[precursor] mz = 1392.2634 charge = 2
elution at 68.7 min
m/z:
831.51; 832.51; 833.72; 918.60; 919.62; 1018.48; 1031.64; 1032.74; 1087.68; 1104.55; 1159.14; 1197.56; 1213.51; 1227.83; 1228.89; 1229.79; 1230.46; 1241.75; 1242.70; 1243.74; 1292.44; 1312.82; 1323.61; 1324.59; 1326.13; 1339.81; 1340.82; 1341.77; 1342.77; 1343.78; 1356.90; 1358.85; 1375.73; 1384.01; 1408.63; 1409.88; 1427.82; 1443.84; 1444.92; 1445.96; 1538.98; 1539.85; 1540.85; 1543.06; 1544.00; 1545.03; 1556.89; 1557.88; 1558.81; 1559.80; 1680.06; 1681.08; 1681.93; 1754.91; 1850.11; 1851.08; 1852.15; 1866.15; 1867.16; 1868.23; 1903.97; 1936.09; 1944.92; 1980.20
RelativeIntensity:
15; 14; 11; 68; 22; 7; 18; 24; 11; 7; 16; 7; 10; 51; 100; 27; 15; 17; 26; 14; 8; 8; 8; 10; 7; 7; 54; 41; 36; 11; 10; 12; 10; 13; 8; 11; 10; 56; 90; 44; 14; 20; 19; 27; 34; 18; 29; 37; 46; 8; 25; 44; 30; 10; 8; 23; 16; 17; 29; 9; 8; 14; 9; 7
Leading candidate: TTFTQGIGQGLHVSEPVISPTFVLVR (0.90)
Mass error: +3.8 ppm
Backbone bonds with an ion: 10 of 25
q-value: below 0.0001
Protein match: tRNA threonylcarbamoyladenosine biosynthesis protein TsaE (H641_06093, U1EX81)
Species: Cutibacterium granulosum
Measured neutral mass: 2782.512 Da
Matched peaks:
831.51	y7
918.60	y8
919.62	y8 isotope
1018.48	y19²⁺
1031.64	y9
1087.68	b11-NH3
1104.55	b11
1227.83	y11
1241.75	b12
1312.82	a13
1339.81	y12-NH3
1340.82	b13
1341.77	b13 isotope
1356.90	y12
1409.88	b14-H2O
1427.82	b14
1443.84	y13
1539.85	b15-NH3
1540.85	b15-NH3 isotope
1543.06	y14
1556.89	b15
1680.06	y15
1850.11	y17
1866.15	b18
1936.09	b19-NH3

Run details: Species sampled: Cutibacterium granulosum DSM 20700. Peptides were generated by digestion with trypsin. For these measurements the instrument was Orbitrap Fusion Lumos and fragmentation was done by CID. Fragment m/z values are accurate only to about 0.5.